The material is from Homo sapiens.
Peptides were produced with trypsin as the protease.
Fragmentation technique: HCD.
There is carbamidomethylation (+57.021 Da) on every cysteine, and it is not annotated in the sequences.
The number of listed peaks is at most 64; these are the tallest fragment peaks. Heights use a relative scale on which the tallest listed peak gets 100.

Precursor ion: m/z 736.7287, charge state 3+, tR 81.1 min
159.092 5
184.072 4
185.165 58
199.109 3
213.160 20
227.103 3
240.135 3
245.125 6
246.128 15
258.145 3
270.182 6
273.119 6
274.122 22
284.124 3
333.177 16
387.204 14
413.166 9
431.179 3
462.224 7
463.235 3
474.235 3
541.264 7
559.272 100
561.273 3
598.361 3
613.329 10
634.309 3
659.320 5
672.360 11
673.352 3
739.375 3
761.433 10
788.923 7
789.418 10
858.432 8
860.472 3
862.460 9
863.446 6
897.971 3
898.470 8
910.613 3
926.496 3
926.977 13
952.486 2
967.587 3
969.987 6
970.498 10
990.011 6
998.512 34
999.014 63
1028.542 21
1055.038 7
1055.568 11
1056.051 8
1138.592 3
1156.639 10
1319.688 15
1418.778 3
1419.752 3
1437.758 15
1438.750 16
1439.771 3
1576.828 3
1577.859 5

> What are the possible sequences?
VLGSGAFGTVYKGLWIPEGEK
Probability correct: 99%

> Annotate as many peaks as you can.
159.092: immonium W; 185.165: a2; 199.109: internal PE-CO; 213.160: b2; 227.103: internal PE; 258.145: y2-H2O; 270.182: b3; 273.119: internal GSGA; 284.124: internal PEG; 333.177: y3; 413.166: internal PEGE; 462.224: y4; 541.264: y5-H2O; 559.272: y5; 672.360: y6; 788.923: y14 2+; 789.418: y14 2+ M+1; 858.432: y7; 862.460: y15 2+; 897.971: y16 2+; 926.496: y17 2+; 969.987: y18 2+; 990.011: y19-NH3 2+; 998.512: y19 2+; 999.014: y19 2+ M+1; 1028.542: y9; 1055.038: y20 2+; 1156.639: y10; 1319.688: y11; 1418.778: y12; 1576.828: y14

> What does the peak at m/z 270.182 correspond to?
m/z 270.182 corresponds to b3, i.e. the first 3 residues (VLG), charge 1+.

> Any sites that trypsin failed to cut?
1: after K12.

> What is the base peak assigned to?
At m/z 559.272: y5, corresponding to the last 5 residues (PEGEK), charge 1+.

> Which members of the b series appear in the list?
b2 and b3.